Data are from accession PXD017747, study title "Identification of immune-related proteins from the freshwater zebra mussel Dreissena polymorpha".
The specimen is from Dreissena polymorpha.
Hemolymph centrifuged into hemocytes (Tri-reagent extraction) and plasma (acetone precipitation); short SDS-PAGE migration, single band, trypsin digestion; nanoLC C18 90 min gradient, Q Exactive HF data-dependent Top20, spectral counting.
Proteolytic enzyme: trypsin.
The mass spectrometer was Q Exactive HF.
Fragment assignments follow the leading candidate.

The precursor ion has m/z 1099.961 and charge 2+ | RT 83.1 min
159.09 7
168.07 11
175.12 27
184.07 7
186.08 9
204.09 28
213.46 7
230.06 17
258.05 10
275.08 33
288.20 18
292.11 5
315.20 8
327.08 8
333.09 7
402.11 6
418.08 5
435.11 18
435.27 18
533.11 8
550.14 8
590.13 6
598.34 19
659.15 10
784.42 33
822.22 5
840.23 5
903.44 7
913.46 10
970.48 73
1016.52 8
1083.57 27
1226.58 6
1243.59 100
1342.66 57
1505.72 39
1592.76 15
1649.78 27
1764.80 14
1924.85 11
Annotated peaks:
175.12 y1
288.20 y2
435.27 y3
598.34 y4
784.42 y5
913.46 y6
970.48 y7
1083.57 y8
1243.59 y9
1342.66 y10
1505.72 y11
1592.76 y12
1649.78 y13
1764.80 y14
1924.85 y15
275.08 b2
435.11 b3
550.14 b4
258.05 b2-NH3
418.08 b3-NH3
533.11 b4-NH3
590.13 b5-NH3
840.23 b7-NH3
333.09 int. C(+57.02)DG
159.09 imm W
Best match: C(+57.02)NC(+57.02)DGSYVC(+57.02)IGEWYFIR - very strong, 99%
Mods: carbamidomethylation on C1, carbamidomethylation on C3 and carbamidomethylation on C9; Formula: C96H135N25O29S3; Calculated mass: 2197.9020 Da; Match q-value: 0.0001; Protein match: Uncharacterized protein (DPMN_031324, A0A9D4RH80); Species: Dreissena polymorpha; Precursor neutral mass: 2197.907 Da; Order not shown by the fragments: C1-N2